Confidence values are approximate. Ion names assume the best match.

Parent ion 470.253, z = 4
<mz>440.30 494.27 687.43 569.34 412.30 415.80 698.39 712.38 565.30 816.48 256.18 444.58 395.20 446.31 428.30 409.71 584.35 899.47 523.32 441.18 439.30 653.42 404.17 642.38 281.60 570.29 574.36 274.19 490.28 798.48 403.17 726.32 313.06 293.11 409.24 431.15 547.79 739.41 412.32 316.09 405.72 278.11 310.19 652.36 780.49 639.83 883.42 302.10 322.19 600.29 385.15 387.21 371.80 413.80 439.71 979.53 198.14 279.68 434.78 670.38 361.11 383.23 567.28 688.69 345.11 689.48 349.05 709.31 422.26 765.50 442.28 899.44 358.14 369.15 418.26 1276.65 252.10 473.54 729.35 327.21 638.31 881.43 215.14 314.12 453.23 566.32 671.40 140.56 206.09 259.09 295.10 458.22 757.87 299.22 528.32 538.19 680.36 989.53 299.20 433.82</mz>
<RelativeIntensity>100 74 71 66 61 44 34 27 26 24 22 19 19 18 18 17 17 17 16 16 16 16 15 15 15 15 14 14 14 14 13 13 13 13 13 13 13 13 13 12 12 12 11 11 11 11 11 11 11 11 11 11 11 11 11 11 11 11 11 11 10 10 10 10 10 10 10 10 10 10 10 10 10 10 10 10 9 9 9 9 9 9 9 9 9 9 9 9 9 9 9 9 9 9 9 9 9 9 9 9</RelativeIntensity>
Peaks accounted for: 256.18 (b2) | 299.22 (a3) | 310.19 (b3-17) | 440.30 (b4) | 490.28 (y8(2+)) | 569.34 (b5) | 574.36 (y5) | 680.36 (b6-18) | 687.43 (y6) | 698.39 (b6) | 798.48 (y7-18) | 816.48 (y7) | 881.43 (b8-18) | 899.47 (b8) | 979.53 (y8)
Candidate: VRALEESNYELEGKIK [confident]
Mods: none | Source protein: Keratin, type I cytoskeletal 10 (KRT10, P13645) | Residues: 164-179 | Taxon: Homo sapiens | Precursor neutral mass: 1876.983 Da

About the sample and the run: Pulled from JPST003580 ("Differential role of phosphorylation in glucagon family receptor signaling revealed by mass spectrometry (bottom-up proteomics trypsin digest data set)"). The specimen is from Homo sapiens. The sample: strain: FreeStyle 293-F; material: cells; treatment: vehicle (DMSO); time: 10 min. Protease: trypsin.